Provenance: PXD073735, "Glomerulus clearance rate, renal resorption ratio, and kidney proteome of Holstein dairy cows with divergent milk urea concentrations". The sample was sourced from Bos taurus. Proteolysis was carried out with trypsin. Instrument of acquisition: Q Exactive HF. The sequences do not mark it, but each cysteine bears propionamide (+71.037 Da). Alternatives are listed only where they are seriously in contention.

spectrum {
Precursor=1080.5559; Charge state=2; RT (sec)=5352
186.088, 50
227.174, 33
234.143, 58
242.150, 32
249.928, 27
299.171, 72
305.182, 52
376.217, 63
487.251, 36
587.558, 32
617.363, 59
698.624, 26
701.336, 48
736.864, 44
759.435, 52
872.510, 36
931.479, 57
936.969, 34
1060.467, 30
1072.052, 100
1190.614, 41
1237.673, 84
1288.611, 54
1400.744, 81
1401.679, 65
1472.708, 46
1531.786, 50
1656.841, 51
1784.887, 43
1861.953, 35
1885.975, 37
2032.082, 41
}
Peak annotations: 186.088 b2, 227.174 int(II), 234.143 y2, 242.150 int(LQ), 299.171 b3, 305.182 y3, 376.217 y4, 487.251 y5-17, 617.363 y6, 701.336 b12^2, 736.864 b13^2, 759.435 y8, 872.510 y9, 931.479 y17^2, 1060.467 b9, 1072.052 precursor-17^2, 1237.673 y12, 1288.611 b11, 1400.744 y13, 1401.679 b12, 1472.708 b13, 1531.786 y14, 1656.841 b15, 1784.887 b16, 1861.953 y17
Candidates, best first:
#1 NALTTQMYHDIIAALQAASK, probability 0.99
Formula: C94H154N26O30S
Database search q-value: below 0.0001
From protein: Enoyl-CoA delta isomerase 2 (ECI2, A0AAA9TZC7)
Position in protein: 161-180
Taxon: Bos taurus
Measured neutral mass: 2159.097 Da
Residues whose order the peaks leave open: N1-A2, T4-Q6, D10-I11, S19-K20